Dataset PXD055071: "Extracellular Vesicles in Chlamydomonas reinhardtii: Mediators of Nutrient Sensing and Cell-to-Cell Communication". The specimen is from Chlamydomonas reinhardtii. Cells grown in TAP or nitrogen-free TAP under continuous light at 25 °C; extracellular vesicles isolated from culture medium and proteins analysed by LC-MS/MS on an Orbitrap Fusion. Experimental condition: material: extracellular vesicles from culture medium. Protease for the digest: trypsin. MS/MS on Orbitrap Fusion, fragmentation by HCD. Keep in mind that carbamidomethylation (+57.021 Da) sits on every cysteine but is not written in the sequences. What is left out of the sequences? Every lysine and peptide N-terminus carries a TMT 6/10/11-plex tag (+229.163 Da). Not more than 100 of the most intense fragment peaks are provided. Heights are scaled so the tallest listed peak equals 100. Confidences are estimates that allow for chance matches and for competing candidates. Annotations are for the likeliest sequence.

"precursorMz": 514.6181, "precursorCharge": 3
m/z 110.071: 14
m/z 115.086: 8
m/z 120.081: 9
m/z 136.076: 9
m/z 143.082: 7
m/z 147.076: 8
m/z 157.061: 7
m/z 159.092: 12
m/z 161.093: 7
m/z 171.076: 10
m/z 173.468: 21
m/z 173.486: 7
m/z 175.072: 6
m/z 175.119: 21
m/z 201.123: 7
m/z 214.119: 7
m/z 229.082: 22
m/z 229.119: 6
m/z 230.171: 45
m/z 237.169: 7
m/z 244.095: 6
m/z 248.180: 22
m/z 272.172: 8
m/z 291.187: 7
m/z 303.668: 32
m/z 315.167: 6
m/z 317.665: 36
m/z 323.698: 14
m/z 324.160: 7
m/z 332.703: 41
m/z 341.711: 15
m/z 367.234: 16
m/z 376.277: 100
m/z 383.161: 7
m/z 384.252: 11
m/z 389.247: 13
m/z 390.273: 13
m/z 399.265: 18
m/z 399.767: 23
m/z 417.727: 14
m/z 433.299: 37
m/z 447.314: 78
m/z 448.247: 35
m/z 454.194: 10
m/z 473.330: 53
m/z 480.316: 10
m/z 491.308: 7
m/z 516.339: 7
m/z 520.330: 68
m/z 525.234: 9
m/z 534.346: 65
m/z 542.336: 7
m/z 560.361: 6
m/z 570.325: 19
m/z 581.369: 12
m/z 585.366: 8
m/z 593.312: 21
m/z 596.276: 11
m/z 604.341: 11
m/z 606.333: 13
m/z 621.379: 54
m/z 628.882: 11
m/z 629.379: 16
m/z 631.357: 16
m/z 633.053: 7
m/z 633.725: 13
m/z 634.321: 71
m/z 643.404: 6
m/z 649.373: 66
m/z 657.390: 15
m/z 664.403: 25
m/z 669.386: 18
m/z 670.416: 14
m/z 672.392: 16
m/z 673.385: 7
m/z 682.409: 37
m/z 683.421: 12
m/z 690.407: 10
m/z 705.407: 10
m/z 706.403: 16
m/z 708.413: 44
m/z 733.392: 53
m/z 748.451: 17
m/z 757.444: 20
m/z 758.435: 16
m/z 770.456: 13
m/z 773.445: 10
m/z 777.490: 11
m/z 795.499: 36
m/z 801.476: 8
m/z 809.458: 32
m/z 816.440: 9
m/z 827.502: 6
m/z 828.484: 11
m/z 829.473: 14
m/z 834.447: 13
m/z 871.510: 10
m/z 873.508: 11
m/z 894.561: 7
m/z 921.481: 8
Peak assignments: 376.277 [y1 +K], 447.314 [y2 +A], 534.346 [y3 +S], 621.379 [y4 +S], 708.413 [y5 +S], 809.458 [y6 +T], 448.247 [b2 +M[Oxidation]A], 634.321 [b3 +W], 733.392 [b4 +V], 834.447 [b5 +T], 516.339 [y3-H2O], 690.407 [y5-H2O], 570.325 [b3-CH4SO], 606.333 [a3], 159.092 [imm(W)], 230.171 [whole tag]
Peptide matches:
- M[Oxidation]AWVTSSSAK (secure)
Matched intensity: 34%; Cleavages seen: 8 of 9; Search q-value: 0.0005; From protein: Uncharacterized protein (CHLRE_13g577352v5, A0A2K3D081); Location: 1258-1267